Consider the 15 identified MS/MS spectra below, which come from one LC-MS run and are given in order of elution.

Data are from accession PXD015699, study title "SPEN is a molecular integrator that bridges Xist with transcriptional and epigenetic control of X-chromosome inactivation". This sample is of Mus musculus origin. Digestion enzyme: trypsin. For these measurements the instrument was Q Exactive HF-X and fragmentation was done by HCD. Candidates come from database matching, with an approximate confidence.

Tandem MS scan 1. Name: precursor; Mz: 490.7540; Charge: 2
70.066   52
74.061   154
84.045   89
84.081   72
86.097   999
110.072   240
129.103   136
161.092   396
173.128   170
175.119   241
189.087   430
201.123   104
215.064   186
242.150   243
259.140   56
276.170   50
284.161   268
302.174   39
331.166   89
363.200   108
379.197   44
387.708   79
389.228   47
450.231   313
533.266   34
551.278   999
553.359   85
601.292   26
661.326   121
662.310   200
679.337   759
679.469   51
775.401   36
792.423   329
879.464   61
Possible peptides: {"TSLQTSSTR": "99%"}
Peak labels:
* 86.097 = immonium L/I
* 551.278 = y5
* 679.337 = y6
* 189.087 = b2
* 161.092 = a2
* 792.423 = y7
* 450.231 = y4
* 284.161 = b3-H2O
* 242.150 = internal LQ
* 175.119 = y1
* 662.310 = y6-NH3
* 173.128 = internal SL-CO
* 74.061 = a1
* 661.326 = y6-H2O
* 363.200 = y3
* 201.123 = internal SL
* 84.045 = immonium Q-NH3
* 331.166 = y6-H2O 2+
* 387.708 = y7-H2O 2+
* 879.464 = y8
* 259.140 = y2-NH3
* 276.170 = y2
* 302.174 = b3
* 775.401 = y7-NH3
* 533.266 = y5-H2O
* 601.292 = b6-NH3

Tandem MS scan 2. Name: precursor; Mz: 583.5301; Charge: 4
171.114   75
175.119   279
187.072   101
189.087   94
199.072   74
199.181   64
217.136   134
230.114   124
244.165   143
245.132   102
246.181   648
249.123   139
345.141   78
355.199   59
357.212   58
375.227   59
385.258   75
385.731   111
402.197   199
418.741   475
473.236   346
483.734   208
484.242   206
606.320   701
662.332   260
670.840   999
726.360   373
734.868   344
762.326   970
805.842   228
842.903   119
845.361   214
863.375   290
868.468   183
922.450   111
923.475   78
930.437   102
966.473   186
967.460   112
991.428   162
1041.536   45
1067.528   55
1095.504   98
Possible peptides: {"KGTDASSDTQEAVNRHGAMEVK": "90%"}
Peak labels:
* 670.840 = y12 2+
* 762.326 = b8
* 606.320 = y11 2+
* 246.181 = y2
* 726.360 = y13-NH3 2+
* 473.236 = b5
* 734.868 = y13 2+
* 863.375 = b9
* 662.332 = y12-NH3 2+
* 845.361 = b9-H2O
* 402.197 = b4
* 991.428 = b10
* 230.114 = internal TQ
* 842.903 = y15 2+
* 187.072 = internal DA
* 345.141 = internal DTQ
* 171.114 = internal AV
* 375.227 = y3
* 357.212 = y3-H2O
* 1041.536 = y9

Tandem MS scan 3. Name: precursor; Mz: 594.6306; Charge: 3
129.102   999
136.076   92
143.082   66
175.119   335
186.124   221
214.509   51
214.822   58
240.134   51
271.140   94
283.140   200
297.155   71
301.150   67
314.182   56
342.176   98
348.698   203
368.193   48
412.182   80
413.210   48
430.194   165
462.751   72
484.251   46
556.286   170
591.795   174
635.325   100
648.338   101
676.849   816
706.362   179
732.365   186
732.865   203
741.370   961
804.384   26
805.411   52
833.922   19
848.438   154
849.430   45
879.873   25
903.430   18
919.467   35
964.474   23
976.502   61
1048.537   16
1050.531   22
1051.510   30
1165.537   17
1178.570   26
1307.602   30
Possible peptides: {"DGKEGIEEIDRHVER": "99%"}
Peak labels:
* 741.370 = y12 2+
* 676.849 = y11 2+
* 175.119 = y1
* 186.124 = internal GK
* 348.698 = y5 2+
* 732.865 = y12-H2O 2+ M+1
* 283.140 = b3-H2O
* 732.365 = y12-H2O 2+
* 591.795 = y9 2+
* 556.286 = y14 3+
* 430.194 = b4
* 648.338 = y10 2+
* 412.182 = b4-H2O
* 462.751 = y7 2+
* 301.150 = b3
* 805.411 = y13 2+
* 804.384 = b14 2+
* 833.922 = y14 2+
Probable second peptide in the scan: AAAGAAAAAGGFQR/2 at m/z 595.31, with b2 143.082, b4 271.140, b5 342.176, b6 413.210, b7 484.251, y6 635.325, y7 706.362, y9 848.438, y10 919.467

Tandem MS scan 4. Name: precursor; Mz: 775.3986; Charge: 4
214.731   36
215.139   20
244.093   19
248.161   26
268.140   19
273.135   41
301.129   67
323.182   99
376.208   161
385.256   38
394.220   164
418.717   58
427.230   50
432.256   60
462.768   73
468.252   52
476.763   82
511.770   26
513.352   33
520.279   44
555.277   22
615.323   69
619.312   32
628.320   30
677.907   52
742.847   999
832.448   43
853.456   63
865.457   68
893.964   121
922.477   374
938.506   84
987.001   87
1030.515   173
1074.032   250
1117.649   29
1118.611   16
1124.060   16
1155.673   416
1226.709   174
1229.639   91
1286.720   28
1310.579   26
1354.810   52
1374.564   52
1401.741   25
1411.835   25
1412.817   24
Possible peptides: {"RKPDLENVSSEGGGGTLDNLDKSSEKPLR": "90%"}
Peak labels:
* 922.477 = y18 2+
* 1074.032 = y21 2+
* 1030.515 = y20 2+
* 893.964 = y17 2+
* 987.001 = y19 2+
* 476.763 = b8 2+
* 615.323 = y18 3+
* 865.457 = y16 2+
* 853.456 = b7
* 418.717 = b7-NH3 2+
* 468.252 = b8-NH3 2+
* 427.230 = b7 2+
* 520.279 = b9 2+
* 385.256 = y3
* 513.352 = y4
* 619.312 = b11-H2O 2+
* 628.320 = b11 2+
* 1286.720 = y11
* 511.770 = b9-NH3 2+
* 1401.741 = y12
* 555.277 = b10-NH3 2+
* 244.093 = internal EGG
Probable second peptide in the scan: HGKAPILIATDVASR/2 at m/z 774.95, with b3 323.182, b4 394.220, y4 432.256, y8 832.448, y11 1155.673, y12 1226.709, y13 1354.810, y14 1411.835

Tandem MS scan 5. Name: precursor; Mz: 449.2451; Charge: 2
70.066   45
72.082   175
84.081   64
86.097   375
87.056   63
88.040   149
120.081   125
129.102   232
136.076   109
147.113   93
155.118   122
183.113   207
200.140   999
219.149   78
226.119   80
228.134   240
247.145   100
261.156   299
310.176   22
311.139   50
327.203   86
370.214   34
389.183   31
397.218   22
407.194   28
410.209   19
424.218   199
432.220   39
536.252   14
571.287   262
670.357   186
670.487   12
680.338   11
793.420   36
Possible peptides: {"NLVFYNK": "99%"}
Peak labels:
* 200.140 = a2
* 86.097 = immonium L/I
* 261.156 = y2
* 571.287 = y4
* 228.134 = b2
* 129.102 = y1-H2O
* 424.218 = y3
* 670.357 = y5
* 72.082 = immonium V
* 120.081 = immonium F
* 136.076 = immonium Y
* 247.145 = internal VF
* 147.113 = y1
* 327.203 = b3
* 219.149 = internal VF-CO
* 84.081 = immonium K-NH3
* 87.056 = a1
* 311.139 = internal FY
* 407.194 = y3-NH3
* 310.176 = b3-NH3
* 410.209 = internal VFY

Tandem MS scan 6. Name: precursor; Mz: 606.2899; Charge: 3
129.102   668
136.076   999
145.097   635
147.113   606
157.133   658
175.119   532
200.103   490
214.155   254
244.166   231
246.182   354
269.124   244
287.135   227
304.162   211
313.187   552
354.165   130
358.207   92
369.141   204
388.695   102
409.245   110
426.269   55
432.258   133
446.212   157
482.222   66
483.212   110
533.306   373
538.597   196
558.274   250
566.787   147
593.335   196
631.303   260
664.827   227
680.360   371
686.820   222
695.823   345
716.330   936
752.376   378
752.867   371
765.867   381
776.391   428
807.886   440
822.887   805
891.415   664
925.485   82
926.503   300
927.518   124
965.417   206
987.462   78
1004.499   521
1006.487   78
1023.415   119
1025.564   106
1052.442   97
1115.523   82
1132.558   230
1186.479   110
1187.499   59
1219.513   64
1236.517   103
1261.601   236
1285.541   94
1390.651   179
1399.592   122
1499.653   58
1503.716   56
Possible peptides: {"ATNVCTRFEDSPSYVK": "99%"}
Peak labels:
* 136.076 = immonium Y
* 716.330 = y12 2+
* 822.887 = y14 2+
* 129.102 = y1-H2O
* 145.097 = a2
* 147.113 = y1
* 765.867 = y13 2+
* 680.360 = y6
* 246.182 = y2
* 269.124 = b3-H2O
* 664.827 = y11 2+
* 287.135 = b3
* 593.335 = y5
* 409.245 = y3

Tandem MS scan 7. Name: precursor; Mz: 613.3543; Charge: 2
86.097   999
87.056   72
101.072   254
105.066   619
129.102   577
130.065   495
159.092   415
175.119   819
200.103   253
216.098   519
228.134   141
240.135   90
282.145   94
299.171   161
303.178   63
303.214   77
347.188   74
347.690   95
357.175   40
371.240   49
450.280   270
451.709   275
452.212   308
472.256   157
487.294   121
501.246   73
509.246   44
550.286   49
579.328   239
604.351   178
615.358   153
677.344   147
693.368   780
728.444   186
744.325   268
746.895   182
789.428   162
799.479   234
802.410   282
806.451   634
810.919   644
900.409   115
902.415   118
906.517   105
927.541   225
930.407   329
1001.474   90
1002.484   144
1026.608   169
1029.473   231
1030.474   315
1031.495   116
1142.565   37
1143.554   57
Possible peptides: {"QAVQALQALQR": "99%"}
Peak labels:
* 86.097 = immonium L/I
* 175.119 = y1
* 101.072 = a1
* 200.103 = b2
* 799.479 = y7
* 927.541 = y8
* 728.444 = y6
* 604.351 = parent-H2O 2+
* 1026.608 = y9
* 299.171 = b3
* 615.358 = y5
* 487.294 = y4
* 282.145 = b3-NH3
* 303.178 = y2

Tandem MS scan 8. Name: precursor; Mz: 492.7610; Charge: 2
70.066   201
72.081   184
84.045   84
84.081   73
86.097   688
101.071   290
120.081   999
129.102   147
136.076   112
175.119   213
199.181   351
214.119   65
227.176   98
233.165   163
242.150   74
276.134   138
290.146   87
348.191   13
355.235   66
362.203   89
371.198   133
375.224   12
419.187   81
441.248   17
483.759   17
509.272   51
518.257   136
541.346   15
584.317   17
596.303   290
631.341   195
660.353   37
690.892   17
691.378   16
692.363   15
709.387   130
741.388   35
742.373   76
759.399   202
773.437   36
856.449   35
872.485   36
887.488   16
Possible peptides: {"GAFLSFSQK": "99%"}
Peak labels:
* 120.081 = immonium F
* 86.097 = immonium L/I
* 596.303 = y5
* 101.071 = a2
* 129.102 = y1-H2O
* 276.134 = b3
* 709.387 = y6
* 362.203 = y3
* 84.045 = immonium Q-NH3
* 84.081 = immonium K-NH3
* 509.272 = y4
* 856.449 = y7
* 483.759 = parent-H2O 2+
* 691.378 = y6-H2O
* 692.363 = y6-NH3
* 348.191 = internal FLS
Probable second peptide in the scan: LLQLVEDR/2 at m/z 493.29, with y1 175.119, b2 227.176, y2 290.146, b3 355.235, y3 419.187, y4 518.257, y5 631.341, y6 759.399, y7 872.485

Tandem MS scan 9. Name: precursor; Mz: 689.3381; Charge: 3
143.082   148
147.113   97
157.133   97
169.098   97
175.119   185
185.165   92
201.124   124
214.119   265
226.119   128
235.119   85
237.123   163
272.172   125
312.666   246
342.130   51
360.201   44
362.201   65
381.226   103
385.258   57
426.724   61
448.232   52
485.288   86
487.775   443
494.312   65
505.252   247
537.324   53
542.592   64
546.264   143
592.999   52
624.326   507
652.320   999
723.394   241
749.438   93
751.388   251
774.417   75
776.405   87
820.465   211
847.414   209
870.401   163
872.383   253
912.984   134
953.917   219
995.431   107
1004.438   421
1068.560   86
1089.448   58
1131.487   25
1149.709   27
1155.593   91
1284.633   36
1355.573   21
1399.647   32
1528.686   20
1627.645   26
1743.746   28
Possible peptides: {"AAALGGPEDESGAAEAHFLPR": "99%"}
Peak labels:
* 214.119 = b3
* 723.394 = y6-NH3
* 175.119 = y1
* 870.401 = y17 2+
* 143.082 = b2
* 272.172 = y2
* 1155.593 = y11
* 1068.560 = y10
* 362.201 = y6-NH3 2+
* 426.724 = y7-NH3 2+
* 385.258 = y3
* 342.130 = internal PED
* 1284.633 = y12

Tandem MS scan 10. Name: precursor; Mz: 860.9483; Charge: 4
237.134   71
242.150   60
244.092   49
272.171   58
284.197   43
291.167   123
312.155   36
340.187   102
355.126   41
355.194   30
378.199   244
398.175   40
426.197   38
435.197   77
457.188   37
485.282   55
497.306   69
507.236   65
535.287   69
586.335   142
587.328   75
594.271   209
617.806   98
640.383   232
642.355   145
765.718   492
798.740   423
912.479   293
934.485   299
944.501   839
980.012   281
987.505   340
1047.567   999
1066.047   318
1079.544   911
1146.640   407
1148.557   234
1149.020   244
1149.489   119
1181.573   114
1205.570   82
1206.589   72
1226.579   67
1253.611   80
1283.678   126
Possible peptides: {"DYRPVHYFRPVVAATAENAHVLQVLSESSGK": "90%"}
Peak labels:
* 1047.567 = y10
* 1079.544 = b19 2+
* 765.718 = b20 3+
* 798.740 = b21 3+
* 1146.640 = y11
* 934.485 = y9
* 378.199 = y4
* 594.271 = y6
* 642.355 = y12 2+
* 1283.678 = y12
* 291.167 = y3
* 617.806 = b9 2+
* 435.197 = b3
* 237.134 = internal VH
* 507.236 = y5
* 242.150 = internal LQ
* 244.092 = internal EN

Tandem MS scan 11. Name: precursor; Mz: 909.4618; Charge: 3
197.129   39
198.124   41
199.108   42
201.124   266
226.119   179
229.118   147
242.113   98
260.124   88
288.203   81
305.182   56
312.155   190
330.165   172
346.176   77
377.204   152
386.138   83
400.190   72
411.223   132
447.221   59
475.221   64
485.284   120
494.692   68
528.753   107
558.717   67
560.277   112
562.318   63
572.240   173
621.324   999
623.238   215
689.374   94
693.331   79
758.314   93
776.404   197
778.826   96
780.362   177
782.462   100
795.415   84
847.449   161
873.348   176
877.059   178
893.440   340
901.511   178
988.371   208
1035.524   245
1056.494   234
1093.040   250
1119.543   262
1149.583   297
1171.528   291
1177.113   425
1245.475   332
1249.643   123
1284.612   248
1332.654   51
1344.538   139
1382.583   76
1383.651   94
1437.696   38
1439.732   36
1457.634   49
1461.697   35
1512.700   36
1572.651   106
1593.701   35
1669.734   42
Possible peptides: {"DLTVLDHTRPTALSSPELSSWSASR": "90%"}
Peak labels:
* 893.440 = y8
* 1149.583 = y21 2+
* 201.124 = a2
* 1119.543 = y10
* 1093.040 = y20 2+
* 1035.524 = y19 2+
* 776.404 = b7-H2O
* 312.155 = b3-H2O
* 780.362 = y7
* 330.165 = b3
* 229.118 = b2
* 411.223 = b4-H2O
* 1249.643 = b11
* 560.277 = y10 2+
* 795.415 = b15-H2O 2+
* 693.331 = y6
* 447.221 = y8 2+

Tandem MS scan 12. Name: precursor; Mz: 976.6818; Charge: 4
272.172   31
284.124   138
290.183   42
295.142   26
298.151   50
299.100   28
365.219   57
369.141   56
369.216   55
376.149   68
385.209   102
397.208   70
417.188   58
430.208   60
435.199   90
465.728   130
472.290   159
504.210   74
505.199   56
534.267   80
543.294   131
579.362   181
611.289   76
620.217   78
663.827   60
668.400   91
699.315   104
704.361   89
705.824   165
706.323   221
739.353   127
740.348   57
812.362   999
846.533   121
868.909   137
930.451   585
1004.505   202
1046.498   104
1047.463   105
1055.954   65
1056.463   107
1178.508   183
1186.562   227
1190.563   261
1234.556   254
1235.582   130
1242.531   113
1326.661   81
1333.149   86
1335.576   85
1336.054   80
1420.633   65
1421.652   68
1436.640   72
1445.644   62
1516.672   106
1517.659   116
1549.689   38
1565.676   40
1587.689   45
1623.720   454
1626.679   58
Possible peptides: {"WKDLPYDQSTWEEDEMNIPEYDDHKQSYWR": "90%"}
Peak labels:
* 812.362 = y12 2+
* 1623.720 = y12
* 1234.556 = b10
* 1004.505 = y7
* 868.909 = y13 2+
* 543.294 = b4
* 739.353 = y5
* 1242.531 = y19 2+
* 1056.463 = y16 2+ M+1
* 1047.463 = y16-NH3 2+
* 1046.498 = b8
* 699.315 = y10 2+
* 1335.576 = b21 2+
* 620.217 = internal PEYDD
* 611.289 = y4
* 504.210 = internal PYDQ
* 376.149 = internal PYD
* 1420.633 = b11
* 1055.954 = y16 2+
* 430.208 = b3
* 298.151 = b2-NH3
* 1549.689 = b12

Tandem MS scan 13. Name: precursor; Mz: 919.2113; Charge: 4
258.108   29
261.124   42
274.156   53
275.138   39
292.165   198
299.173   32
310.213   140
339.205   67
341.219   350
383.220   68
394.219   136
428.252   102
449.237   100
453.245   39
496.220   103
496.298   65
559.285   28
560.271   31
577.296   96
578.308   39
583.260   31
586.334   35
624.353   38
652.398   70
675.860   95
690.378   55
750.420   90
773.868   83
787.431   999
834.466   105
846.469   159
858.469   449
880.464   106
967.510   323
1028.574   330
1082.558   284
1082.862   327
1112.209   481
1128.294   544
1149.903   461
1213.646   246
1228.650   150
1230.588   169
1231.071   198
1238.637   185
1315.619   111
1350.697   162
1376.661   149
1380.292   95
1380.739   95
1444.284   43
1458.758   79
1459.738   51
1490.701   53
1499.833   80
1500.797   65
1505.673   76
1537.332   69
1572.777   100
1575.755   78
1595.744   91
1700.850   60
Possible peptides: {"NIISPPWDFRDFEVEKQNTEEAGLAPLQNSTK": "90%"}
Peak labels:
* 787.431 = y7
* 858.469 = y8
* 341.219 = b3
* 1028.574 = y10
* 1082.862 = y28 3+
* 1228.650 = y12
* 394.219 = y7 2+
* 496.220 = internal PPWD
* 428.252 = b4
* 449.237 = y4
* 1572.777 = y15
* 577.296 = y5
* 1458.758 = y14
* 339.205 = internal PLQ
* 1700.850 = y16
* 690.378 = y6
* 453.245 = internal PLQN
* 560.271 = y5-NH3
* 258.108 = internal EAG
* 559.285 = y5-H2O
Probable second peptide in the scan: KYPIVWQGLLALKNDTAAVQLHFVSGNNVLAHR/4 at m/z 919.01, with b2 292.165, y4 496.298, y9 967.510, y11 1213.646, y12 1350.697

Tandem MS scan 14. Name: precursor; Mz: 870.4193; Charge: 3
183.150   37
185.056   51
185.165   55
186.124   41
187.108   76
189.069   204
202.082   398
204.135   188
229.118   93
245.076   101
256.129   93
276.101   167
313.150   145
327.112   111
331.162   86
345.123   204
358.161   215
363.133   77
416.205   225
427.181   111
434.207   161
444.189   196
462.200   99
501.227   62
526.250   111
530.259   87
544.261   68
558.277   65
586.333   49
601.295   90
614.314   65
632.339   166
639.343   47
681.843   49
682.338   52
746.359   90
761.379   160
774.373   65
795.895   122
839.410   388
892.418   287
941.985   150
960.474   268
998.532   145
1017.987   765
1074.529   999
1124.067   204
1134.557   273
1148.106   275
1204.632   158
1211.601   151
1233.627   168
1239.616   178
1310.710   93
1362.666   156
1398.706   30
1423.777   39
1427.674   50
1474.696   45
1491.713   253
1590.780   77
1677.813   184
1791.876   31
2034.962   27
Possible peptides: {"MGSSVIDEISVEEVNKMESQLER": "99%"}
Peak labels:
* 1074.529 = y18 2+
* 1017.987 = y17 2+
* 839.410 = y14 2+
* 892.418 = y7
* 1134.557 = y9
* 960.474 = y16 2+
* 1491.713 = y12
* 358.161 = internal IDE
* 345.123 = b4-H2O
* 189.069 = b2
* 1124.067 = y19 2+
* 444.189 = b5-H2O
* 1677.813 = y14
* 1239.616 = y22 2+
* 1233.627 = y10
* 276.101 = b3
* 632.339 = y5
* 434.207 = a5
* 761.379 = y6
* 1362.666 = y11
* 795.895 = y13 2+
* 245.076 = internal DE
* 462.200 = b5
* 229.118 = internal ID
* 746.359 = y12 2+
* 331.162 = internal GSSV
* 363.133 = b4
* 1590.780 = y13
* 187.108 = internal SV
* 681.843 = y11 2+
* 1474.696 = y12-NH3
* 2034.962 = y17

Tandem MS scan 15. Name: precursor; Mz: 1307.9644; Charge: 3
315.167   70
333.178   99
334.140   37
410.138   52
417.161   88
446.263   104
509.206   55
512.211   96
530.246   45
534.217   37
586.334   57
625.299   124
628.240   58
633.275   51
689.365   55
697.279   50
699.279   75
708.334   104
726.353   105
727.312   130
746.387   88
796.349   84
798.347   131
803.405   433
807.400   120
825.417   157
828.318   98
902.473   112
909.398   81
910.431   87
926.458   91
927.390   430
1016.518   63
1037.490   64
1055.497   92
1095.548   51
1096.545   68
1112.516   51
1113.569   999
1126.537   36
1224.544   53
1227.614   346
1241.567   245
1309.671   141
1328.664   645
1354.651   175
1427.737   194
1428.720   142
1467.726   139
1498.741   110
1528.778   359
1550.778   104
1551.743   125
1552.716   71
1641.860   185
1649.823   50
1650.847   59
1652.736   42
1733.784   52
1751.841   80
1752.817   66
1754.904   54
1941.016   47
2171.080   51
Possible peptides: {"VMYDFAAEPGNNELTVTEGEIITVTNPNVGGGWLEGK": "99%"}
Peak labels:
* 1113.569 = y11
* 1328.664 = y13
* 803.405 = y8
* 927.390 = b8
* 1528.778 = y15
* 1227.614 = y12
* 1427.737 = y14
* 1641.860 = y16
* 798.347 = b7
* 727.312 = b6
* 625.299 = internal PGNNEL
* 902.473 = y9
* 446.263 = y4
* 333.178 = y3
* 512.211 = internal PGNNE
* 746.387 = y7
* 417.161 = internal TEGE
* 315.167 = y3-H2O
* 1096.545 = y11-NH3
* 1016.518 = y10
* 509.206 = b4
* 689.365 = y6
* 410.138 = internal MYD
* 1733.784 = b16-H2O
* 1095.548 = y11-H2O
* 2171.080 = y21
* 1941.016 = y19
* 1652.736 = b15
* 334.140 = internal DFA